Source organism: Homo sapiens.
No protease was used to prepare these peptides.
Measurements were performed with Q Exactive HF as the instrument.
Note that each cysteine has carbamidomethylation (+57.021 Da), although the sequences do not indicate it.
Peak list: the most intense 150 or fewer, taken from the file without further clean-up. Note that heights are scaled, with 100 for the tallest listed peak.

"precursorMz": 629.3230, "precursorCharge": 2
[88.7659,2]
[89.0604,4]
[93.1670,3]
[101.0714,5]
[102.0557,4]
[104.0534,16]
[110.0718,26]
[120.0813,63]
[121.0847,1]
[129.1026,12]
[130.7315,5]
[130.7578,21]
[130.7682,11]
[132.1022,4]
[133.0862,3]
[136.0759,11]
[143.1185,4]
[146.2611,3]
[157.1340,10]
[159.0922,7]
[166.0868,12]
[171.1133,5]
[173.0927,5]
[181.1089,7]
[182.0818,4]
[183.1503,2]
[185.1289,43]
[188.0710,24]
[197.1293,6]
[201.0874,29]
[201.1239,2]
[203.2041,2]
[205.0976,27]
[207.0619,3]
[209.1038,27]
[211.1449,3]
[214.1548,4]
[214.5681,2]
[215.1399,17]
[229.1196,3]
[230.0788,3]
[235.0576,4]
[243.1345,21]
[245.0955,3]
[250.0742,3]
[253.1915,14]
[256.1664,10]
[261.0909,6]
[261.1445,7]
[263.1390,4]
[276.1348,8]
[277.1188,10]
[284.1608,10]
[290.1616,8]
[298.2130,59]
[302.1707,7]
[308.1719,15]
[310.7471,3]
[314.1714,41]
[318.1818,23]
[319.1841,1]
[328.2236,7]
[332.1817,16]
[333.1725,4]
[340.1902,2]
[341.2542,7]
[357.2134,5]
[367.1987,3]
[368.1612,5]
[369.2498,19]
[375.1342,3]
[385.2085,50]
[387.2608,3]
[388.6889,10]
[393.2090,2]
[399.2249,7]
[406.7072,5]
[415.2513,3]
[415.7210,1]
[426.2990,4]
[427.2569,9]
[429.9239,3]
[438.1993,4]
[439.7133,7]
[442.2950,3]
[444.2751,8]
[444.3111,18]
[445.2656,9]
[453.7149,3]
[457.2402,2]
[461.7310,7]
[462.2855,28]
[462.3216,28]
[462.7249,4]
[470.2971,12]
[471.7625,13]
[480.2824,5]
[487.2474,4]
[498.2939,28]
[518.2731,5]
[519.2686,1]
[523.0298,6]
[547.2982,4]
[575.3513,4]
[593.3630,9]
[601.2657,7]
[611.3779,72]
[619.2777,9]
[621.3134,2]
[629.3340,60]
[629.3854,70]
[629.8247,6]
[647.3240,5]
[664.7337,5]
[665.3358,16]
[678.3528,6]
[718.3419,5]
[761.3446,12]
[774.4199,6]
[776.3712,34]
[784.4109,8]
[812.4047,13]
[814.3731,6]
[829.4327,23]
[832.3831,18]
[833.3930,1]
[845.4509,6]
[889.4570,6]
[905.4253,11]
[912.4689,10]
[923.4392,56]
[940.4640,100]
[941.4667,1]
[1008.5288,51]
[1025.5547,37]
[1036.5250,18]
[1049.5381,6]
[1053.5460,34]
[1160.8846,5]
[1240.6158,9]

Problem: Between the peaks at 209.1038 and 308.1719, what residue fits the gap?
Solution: The step is 99.0681; valine (V) has residue mass 99.0684 and matches it.

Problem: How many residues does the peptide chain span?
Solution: Length: 10 residues.

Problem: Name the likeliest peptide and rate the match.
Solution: HAVKNDFQIW (prob. 0.99)

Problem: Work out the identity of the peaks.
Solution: 940.4640 is b(8); 120.0813 is immonium F; 923.4392 is b(8)-17; 1025.5547 is a(9); 1053.5460 is b(9); 209.1038 is b(2); 205.0976 is y(1); 110.0718 is immonium H; 318.1818 is y(2); 1036.5250 is b(9)-17; 665.3358 is b(6); 308.1719 is b(3); 812.4047 is b(7); 912.4689 is a(8); 290.1616 is b(3)-18; 784.4109 is a(7); 159.0922 is immonium W; 461.7310 is b(8)-18^2; 181.1089 is a(2); 1049.5381 is y(8); 518.2731 is b(9)-18^2; 647.3240 is b(6)-18; 101.0714 is immonium Q; 406.7072 is b(7)^2; 333.1725 is b(6)^2; 457.2402 is int. VKND; 121.0847 is immonium F isotope; 941.4667 is b(8) isotope; 319.1841 is y(2) isotope

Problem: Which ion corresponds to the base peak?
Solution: For m/z 940.4640, the assignment is b(8): the first 8 residues (HAVKNDFQ), charge 1+.